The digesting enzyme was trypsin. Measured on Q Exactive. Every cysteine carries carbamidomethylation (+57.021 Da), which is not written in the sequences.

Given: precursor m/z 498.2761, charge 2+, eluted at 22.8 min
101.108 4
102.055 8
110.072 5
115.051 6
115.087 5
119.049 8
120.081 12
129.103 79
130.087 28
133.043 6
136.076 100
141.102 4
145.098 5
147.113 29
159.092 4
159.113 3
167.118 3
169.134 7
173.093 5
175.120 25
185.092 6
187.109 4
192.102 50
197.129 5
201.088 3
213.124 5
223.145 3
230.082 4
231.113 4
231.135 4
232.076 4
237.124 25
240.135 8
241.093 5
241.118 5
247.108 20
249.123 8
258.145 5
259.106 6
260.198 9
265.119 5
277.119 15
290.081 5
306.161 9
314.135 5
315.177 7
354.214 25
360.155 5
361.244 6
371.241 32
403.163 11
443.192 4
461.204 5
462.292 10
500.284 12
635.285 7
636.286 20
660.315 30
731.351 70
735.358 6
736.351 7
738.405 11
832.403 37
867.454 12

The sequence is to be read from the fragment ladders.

A precursor at m/z 498.2761 with charge 2+ means a neutral mass of 994.538 Da.

y series from the C-terminal end, starting value H2O + H+ (19.018):
y1 147.113: +128.095 = K
y2 260.198: +113.085 = L/I
y3 361.244: +101.046 = T
y4 462.292: +101.048 = T
y6 738.405: +276.113 = perhaps E + F (order unknown)
y7 867.454: +129.049 = E
Remainder from the last y ion to MH+: 128.09 = K

b ladder from the N-terminus, baseline proton = 1.007:
b2 258.145: +257.138 = perhaps E + K, or R + T (order unknown)
b? 736.351: +478.206 = an unresolved gap
The whole peptide (MH+ - H2O) lies 241.18 above the last b ion, matching perhaps K + L/I (order unknown)

Putting the steps together: KE[276.113]TTLK. This is not a full sequence. L stands for leucine or isoleucine, which have the same mass.

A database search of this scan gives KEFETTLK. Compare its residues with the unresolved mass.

FE weighs 276.111, for the gap of 276.113.
Total: 994.534 Da calculated, 994.538 Da from the precursor.

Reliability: 99%
Peaks accounted for: a1 (101.108), E immonium (102.055), F immonium (120.081), y1-H2O (129.103), y1-NH3 (130.087), y1 (147.113), b2-H2O (240.135), b2-NH3 (241.118), b2 (258.145), y2 (260.198), y3 (361.244), y4 (462.292), b6 (736.351), y6 (738.405), b7-NH3 (832.403), y7 (867.454)